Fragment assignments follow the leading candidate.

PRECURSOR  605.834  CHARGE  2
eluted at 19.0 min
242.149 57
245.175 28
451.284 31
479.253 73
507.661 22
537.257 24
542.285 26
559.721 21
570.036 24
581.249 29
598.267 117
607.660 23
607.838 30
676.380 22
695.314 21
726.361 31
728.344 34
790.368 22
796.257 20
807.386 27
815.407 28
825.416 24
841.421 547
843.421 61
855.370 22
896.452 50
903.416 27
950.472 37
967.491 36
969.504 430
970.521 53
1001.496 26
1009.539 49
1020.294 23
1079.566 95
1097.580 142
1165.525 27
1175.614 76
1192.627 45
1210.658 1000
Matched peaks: y7 = 841.421; y8 +K = 969.504; y9 +Q = 1097.580; b2 +IQ = 242.149; b7 = 896.452; b8 +A = 967.491; y6-H2O = 726.361; y9-H2O = 1079.566; b8-NH3 = 950.472; parent = 1210.658; int PENWAP = 695.314
Proposed peptides:
1. IQKPENWAPK, 0.99
Calculated mass: 1209.6506 Da
Matched intensity: 70%
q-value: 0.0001
Protein match: DUF3857 domain-containing protein (SAMN05444388_101365, A0A1M5GDM5)
Position in protein: 12-21
Observed mass: 1209.653 Da

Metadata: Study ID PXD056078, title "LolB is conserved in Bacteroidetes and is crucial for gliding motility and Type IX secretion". The sample was sourced from Flavobacterium johnsoniae. Peptides were generated by digestion with trypsin. Instrument: timsTOF Pro.